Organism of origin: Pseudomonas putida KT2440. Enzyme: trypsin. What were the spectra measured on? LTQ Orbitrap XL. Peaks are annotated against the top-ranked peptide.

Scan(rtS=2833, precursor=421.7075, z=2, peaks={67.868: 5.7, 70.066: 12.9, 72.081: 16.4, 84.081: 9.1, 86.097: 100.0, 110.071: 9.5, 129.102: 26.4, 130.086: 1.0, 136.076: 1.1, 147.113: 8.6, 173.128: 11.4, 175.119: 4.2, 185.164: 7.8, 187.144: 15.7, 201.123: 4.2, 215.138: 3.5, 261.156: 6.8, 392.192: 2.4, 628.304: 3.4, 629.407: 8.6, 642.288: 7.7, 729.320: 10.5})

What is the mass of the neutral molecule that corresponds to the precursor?
The calculation (m/z − 1.00728) × 2 returns 841.400 Da.

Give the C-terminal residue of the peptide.
Lysine, K.

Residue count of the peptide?
7 residues.

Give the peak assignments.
[(147.113, "y1 +K"), (261.156, "y2 +N"), (392.192, "y3 +M"), (642.288, "y5 +SY"), (729.320, "y6 +S"), (201.123, "b2 +LS"), (129.102, "y1-H2O"), (130.086, "y1-NH3"), (173.128, "a2"), (84.081, "Imm-K-NH3"), (86.097, "Imm-L/I"), (136.076, "Imm-Y")]

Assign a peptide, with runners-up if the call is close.
#1 LSSYMNK, probability 0.98

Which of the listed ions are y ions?
y1, y2, y3, y5 and y6.